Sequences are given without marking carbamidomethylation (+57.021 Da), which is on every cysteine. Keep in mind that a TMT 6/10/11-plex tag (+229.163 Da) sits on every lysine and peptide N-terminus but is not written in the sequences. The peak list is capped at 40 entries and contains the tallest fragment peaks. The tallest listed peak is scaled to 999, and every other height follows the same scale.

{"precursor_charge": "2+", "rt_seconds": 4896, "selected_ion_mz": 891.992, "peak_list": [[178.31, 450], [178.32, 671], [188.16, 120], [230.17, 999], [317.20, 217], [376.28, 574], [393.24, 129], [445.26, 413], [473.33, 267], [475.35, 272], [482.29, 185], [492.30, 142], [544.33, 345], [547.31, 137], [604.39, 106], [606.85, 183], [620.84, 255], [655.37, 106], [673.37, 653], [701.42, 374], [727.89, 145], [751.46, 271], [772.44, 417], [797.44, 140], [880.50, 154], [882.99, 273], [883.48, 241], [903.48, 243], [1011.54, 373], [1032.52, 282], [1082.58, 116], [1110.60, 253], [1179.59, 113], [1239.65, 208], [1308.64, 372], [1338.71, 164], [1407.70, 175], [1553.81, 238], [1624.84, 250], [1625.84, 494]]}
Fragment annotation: 230.17 -> tag ion, 317.20 -> b_1, 376.28 -> y_1, 445.26 -> b_2, 475.35 -> y_2, 544.33 -> b_3, 604.39 -> y_3, 655.37 -> b_4-H2O, 673.37 -> b_4, 751.46 -> y_4, 772.44 -> b_5, 880.50 -> y_5, 882.99 -> precursor-H2O^2+, 883.48 -> precursor-NH3^2+, 903.48 -> b_6, 1011.54 -> y_6, 1032.52 -> b_7, 1110.60 -> y_7, 1179.59 -> b_8, 1239.65 -> y_8, 1308.64 -> b_9, 1338.71 -> y_9, 1407.70 -> b_10
Sequence: SQVEVMEFEVK
Certainty: almost certain, 99%
Modified residues: only the fixed ones
Chemical formula: C74[13C]8H133N15[15N]2O24S
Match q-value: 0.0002
Precursor neutral mass: 1781.969 Da

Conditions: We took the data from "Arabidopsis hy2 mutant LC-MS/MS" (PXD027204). The origin of the sample is Arabidopsis thaliana. Seedlings lysed in urea/SDS buffer, FASP digestion, TMT6 labelling, offline pre-fractionation on Ultimate 3000, nano-LC-MS/MS on Orbitrap Fusion Lumos with EASY-nLC; Proteome Discoverer 2.1 and Scaffold Q+. Recorded for this sample: strain: Col-4; material: seedlings; genotype: wild type; medium: half-strength Murashige and Skoog, 1% sucrose, agar; fraction: 5. Digestion of the proteins employed trypsin. Instrument: Orbitrap Fusion Lumos, HCD.